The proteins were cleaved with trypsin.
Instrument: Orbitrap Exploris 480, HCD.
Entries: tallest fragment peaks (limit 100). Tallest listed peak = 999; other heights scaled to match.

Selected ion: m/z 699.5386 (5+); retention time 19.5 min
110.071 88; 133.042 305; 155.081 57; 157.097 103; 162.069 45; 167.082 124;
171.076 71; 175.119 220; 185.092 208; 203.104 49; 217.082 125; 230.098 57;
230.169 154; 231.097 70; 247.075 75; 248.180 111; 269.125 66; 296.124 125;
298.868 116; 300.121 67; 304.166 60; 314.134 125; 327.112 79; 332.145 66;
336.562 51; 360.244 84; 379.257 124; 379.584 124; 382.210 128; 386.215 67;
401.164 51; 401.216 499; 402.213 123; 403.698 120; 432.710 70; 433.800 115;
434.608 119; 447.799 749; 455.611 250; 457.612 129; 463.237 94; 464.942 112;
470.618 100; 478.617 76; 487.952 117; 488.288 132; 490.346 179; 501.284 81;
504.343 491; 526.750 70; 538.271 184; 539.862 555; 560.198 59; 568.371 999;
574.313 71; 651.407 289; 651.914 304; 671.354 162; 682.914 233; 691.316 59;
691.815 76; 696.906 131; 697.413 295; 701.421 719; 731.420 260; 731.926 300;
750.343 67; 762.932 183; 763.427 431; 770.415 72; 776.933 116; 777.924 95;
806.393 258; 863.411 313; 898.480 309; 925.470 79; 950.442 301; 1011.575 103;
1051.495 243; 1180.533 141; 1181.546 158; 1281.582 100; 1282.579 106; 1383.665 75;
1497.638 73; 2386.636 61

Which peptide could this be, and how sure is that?
[TMT6plex]-GK[TMT6plex]LHLAGPC[Carbamidomethyl]C[Carbamidomethyl]PSEMDTTETSGPGNHPER, probability 99%

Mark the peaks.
{"175.119": "y1", "304.166": "y2", "401.216": "y3", "538.271": "y4", "806.393": "y7", "403.698": "y7++", "863.411": "y8", "950.442": "y9", "1051.495": "y10", "1180.533": "y11", "1281.582": "y12", "691.815": "y13++", "1497.638": "y14", "447.799": "b4++", "298.868": "b4+++", "504.343": "b5++", "336.562": "b5+++", "539.862": "b6++", "360.244": "b6+++", "568.371": "b7++", "379.257": "b7+++", "696.906": "b9++", "464.942": "b9+++", "776.933": "b10++", "691.316": "y6-H2O", "155.081": "internal GP", "157.097": "internal PS-CO", "167.082": "internal PS-H2O", "185.092": "internal PS", "203.104": "internal TT", "217.082": "internal SE", "231.097": "internal TE", "247.075": "internal MD", "269.125": "internal PGN", "296.124": "internal PSE-H2O", "314.134": "internal PSE", "332.145": "internal TTE", "560.198": "internal PSEMD", "110.071": "imm(H)", "133.042": "imm(C(cam))", "230.169": "intact tag", "1181.546": "y11 isotope", "1282.579": "y12 isotope"}

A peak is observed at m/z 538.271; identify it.
The annotation at m/z 538.271 is y4, which stands for the last 4 residues (HPER), charge 1+.

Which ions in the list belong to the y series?
y1, y2, y3, y4, y7, y8, y9, y10, y11, y12, y13 and y14.

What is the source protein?
Retbindin (RTBDN, Q9BSG5), residues 51 to 78.